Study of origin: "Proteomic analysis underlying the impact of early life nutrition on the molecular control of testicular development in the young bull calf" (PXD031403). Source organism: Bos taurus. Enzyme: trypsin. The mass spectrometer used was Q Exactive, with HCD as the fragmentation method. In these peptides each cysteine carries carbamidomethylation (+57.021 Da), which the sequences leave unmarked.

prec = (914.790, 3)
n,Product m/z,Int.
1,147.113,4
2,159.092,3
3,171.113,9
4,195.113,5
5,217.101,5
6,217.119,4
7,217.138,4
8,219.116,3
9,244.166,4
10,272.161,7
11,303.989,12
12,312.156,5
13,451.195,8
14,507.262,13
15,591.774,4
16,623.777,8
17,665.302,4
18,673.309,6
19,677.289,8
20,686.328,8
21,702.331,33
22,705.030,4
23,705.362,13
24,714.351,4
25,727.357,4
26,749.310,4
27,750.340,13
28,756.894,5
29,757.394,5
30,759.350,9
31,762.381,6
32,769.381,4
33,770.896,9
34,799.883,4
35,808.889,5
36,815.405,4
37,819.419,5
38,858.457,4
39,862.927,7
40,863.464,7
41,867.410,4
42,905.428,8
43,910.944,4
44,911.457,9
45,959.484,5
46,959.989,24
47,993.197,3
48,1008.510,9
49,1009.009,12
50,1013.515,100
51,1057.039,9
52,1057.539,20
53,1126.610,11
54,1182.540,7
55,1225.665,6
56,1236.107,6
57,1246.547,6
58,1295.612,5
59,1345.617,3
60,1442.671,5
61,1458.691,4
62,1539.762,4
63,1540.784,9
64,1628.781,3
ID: VATPVDWKN(deam)GDSVM(ox)VLPTIPEEEAK (medium) / VATP(ox)VDWKN(deam)GDSVMVLPTIPEEEAK (very low)
Precursor neutral mass: 2741.348 Da
Assigned peaks, assuming the first: 1013.515 (y9); 702.331 (y6); 507.262 (y9(2+)); 750.340 (b14-H2O(2+)); 1126.610 (y10); 759.350 (b14(2+)); 770.896 (y14-H2O(2+)); 171.113 (b2); 1540.784 (y14-H2O); 272.161 (b3); 1225.665 (y11); 1236.107 (y22(2+)); 808.889 (b15(2+)); 312.156 (internal PVD); 799.883 (b15-H2O(2+)); 147.113 (y1); 769.381 (b7); 244.166 (a3); 159.092 (imm W)